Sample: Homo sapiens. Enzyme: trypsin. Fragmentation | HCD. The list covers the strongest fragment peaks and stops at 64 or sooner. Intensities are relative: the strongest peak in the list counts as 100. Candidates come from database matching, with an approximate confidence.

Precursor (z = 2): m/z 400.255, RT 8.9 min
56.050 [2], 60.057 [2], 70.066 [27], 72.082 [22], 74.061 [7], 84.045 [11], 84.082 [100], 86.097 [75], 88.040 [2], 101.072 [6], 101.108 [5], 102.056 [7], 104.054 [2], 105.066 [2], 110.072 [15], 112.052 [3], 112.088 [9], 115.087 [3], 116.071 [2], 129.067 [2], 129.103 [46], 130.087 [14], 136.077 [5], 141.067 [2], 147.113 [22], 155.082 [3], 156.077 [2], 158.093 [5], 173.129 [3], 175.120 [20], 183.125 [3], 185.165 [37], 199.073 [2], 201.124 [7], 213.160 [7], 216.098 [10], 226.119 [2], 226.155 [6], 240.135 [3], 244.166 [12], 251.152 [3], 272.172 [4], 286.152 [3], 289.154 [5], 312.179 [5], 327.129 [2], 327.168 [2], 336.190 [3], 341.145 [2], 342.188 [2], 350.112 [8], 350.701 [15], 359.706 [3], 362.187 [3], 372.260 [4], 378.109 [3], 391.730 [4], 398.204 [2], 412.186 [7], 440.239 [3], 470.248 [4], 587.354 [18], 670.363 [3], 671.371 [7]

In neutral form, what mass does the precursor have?
798.495 Da; that is (m/z − 1.00728) times 2.

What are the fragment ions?
y1 +K = 147.113, y2 +P = 244.166, y3 +K = 372.260, y5 +SQ = 587.354, b2 +LV = 213.160, y1-H2O = 129.103, y1-NH3 = 130.087, y2-H2O = 226.155, a2 = 185.165, P immonium = 70.066, V immonium = 72.082, Q-NH3 immonium = 84.045, K-NH3 immonium = 84.082, L/I immonium = 86.097, Q immonium = 101.072, K immonium = 101.108

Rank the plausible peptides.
{"LVSQKPK": "85%", "something unlisted": "15%"}

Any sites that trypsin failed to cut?
Zero missed sites.

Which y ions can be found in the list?
y1, y2, y3 and y5.

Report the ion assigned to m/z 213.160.
It is b2 at m/z 213.160: the first 2 residues (LV), charge 1+.

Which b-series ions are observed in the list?
b2.